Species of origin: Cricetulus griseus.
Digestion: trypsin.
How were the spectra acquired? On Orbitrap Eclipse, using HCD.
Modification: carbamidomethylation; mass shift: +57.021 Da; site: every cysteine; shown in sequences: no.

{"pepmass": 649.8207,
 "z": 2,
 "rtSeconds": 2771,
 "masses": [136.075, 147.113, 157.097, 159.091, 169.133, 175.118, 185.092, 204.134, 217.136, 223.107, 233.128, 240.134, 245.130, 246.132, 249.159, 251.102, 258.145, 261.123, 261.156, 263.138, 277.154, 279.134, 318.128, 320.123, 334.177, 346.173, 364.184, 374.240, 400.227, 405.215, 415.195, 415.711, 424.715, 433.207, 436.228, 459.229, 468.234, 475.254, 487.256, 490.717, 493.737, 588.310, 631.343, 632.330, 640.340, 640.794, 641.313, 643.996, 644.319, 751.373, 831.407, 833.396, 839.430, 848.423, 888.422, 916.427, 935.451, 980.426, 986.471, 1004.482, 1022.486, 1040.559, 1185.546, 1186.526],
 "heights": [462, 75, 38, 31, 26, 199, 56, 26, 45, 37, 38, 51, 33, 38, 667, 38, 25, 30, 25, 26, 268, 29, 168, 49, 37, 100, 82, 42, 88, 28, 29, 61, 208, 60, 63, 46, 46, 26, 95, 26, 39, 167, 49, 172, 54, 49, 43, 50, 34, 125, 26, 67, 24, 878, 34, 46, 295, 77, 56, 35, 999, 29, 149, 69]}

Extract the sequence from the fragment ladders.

The precursor sits at m/z 649.8207 with charge 2+, so the neutral mass is 1297.627 Da.

y series, C-terminal residue first, counted from water plus a proton (19.018):
y1 175.118: +156.100 = R
y3 400.227: +225.109 = tentatively P + Q, order unknown
y4 487.256: +87.029 = S
y5 588.310: +101.054 = T
y6 751.373: +163.063 = Y
y7 848.423: +97.050 = P
y8 935.451: +87.028 = S
y9 1022.486: +87.035 = S
y10 1185.546: +163.060 = Y
From the last y ion to the whole peptide (MH+): 113.09 = L/I

b series (read from the N-terminus; start 1.007, a proton):
b2 277.154: +276.147 = tentatively L/I + Y, order unknown
b3 364.184: +87.030 = S

Putting the steps together: LYSSPYTS<225.109>R. This is not a full sequence. Any L could be I.

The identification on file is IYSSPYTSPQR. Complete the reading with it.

Gap 225.109 -> PQ (225.111)
The whole peptide comes to 1297.630 Da, against 1297.627 measured.

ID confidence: firm, 99%
Fragment ions: 1022.486 y9 | 848.423 y7 | 249.159 a2 | 136.075 Y immonium | 935.451 y8 | 277.154 b2 | 424.715 y7++ | 175.118 y1 | 588.310 y5 | 1185.546 y10 | 751.373 y6 | 346.173 b3-H2O | 487.256 y4 | 400.227 y3 | 364.184 b3 | 415.711 y7-H2O++ | 433.207 b4-H2O | 185.092 int. SP | 468.234 y8++ | 459.229 y8-H2O++ | 641.313 precursor-NH3++ | 157.097 int. SP-CO | 233.128 int. PY-CO | 251.102 int. YS | 223.107 int. YS-CO | 1004.482 y9-H2O | 261.123 int. PY | 831.407 y7-NH3